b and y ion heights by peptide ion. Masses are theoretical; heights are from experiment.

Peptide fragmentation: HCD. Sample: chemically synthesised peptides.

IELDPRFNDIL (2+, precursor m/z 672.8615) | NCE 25
132.102/10 = y1
243.134/100 = b2
245.186/8 = y2
356.218/10 = b3
437.743/1 = y7^2
471.245/22 = b4
493.259/1 = b8^2
550.772/74 = b9^2
551.798/6 = y9^2
607.314/20 = b10^2
616.320/3 = y10^2
724.399/2 = b6
777.425/1 = y6
871.467/2 = b7
874.478/92 = y7
985.510/5 = b8
989.505/19 = y8
1100.537/60 = b9
1102.589/49 = y9
1213.621/14 = b10
1231.632/11 = y10

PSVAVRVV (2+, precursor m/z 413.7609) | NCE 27
185.092/39 = b2
284.160/9 = b3
305.687/6 = b6^2
321.719/1 = y6^2
355.198/4 = b4
355.221/3 = b7^2
373.256/5 = y3
472.324/18 = y4
543.361/66 = y5
642.430/68 = y6
729.462/100 = y7

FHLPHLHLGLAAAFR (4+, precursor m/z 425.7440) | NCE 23
175.119/7 = y1
197.116/7 = y3^2
232.634/11 = y4^2
268.153/8 = y5^2
285.135/20 = b2
322.187/36 = y2
324.695/1 = y6^2
332.524/2 = b8^3
351.531/15 = b9^3
389.226/10 = b10^3
393.224/83 = y3
398.219/19 = b3
412.905/11 = b11^3
436.584/2 = b12^3
441.740/18 = b7^2
464.262/86 = y4
472.614/2 = y13^3
498.282/8 = b8^2
518.300/5 = y14^3
526.793/100 = b9^2
534.819/1 = y10^2
535.299/39 = y5
583.335/83 = b10^2
618.854/62 = b11^2
648.383/3 = y6
651.875/2 = y12^2
654.372/17 = b12^2
705.404/3 = y7
745.414/3 = b6
1052.579/2 = b9